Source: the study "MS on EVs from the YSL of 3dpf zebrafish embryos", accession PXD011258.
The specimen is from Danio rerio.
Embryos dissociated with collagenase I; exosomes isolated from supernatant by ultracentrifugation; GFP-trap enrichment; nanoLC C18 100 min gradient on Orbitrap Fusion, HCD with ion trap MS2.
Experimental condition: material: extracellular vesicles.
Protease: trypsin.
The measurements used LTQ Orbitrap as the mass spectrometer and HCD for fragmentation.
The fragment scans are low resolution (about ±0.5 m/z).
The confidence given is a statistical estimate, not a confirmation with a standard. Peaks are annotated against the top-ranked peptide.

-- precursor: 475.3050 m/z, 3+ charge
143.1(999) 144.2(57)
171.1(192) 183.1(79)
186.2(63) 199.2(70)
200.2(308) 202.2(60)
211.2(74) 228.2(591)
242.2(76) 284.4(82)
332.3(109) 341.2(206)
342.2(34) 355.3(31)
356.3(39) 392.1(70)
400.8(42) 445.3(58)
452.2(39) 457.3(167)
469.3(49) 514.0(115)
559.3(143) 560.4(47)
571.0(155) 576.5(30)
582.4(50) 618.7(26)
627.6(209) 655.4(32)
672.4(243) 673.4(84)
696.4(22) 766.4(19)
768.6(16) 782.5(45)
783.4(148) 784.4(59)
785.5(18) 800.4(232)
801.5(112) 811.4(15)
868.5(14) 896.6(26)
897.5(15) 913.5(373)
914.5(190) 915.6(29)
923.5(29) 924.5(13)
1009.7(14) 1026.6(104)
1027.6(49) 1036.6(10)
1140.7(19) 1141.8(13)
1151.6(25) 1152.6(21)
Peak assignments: 332.3 y2 +K[Carbamidomethyl]K, 445.3 y3 +L, 559.3 y4 +N, 672.4 y5 +L, 800.4 y6 +Q, 400.8 y6^2, 913.5 y7 +L, 457.3 y7^2, 1026.6 y8 +I, 514.0 y8^2, 1140.7 y9 +N, 571.0 y9^2, 627.6 y10^2 +L, 171.1 b2 +GI, 655.4 y5-17, 783.4 y6-17, 896.6 y7-17, 143.1 a2, 469.3 precursor-18^3, 560.4 y4 isotope, 673.4 y5 isotope, 784.4 y6-17 isotope, 801.5 y6 isotope, 897.5 y7-17 isotope, 914.5 y7 isotope, 1027.6 y8 isotope, 1141.8 y9 isotope
Rank 1: GILNILQLNLK[Carbamidomethyl]K (confidence 0.65); or GILNILQLNLKK[Carbamidomethyl] (confidence 0.10)
The peaks do not settle the modification site.
Precursor neutral mass: 1422.893 Da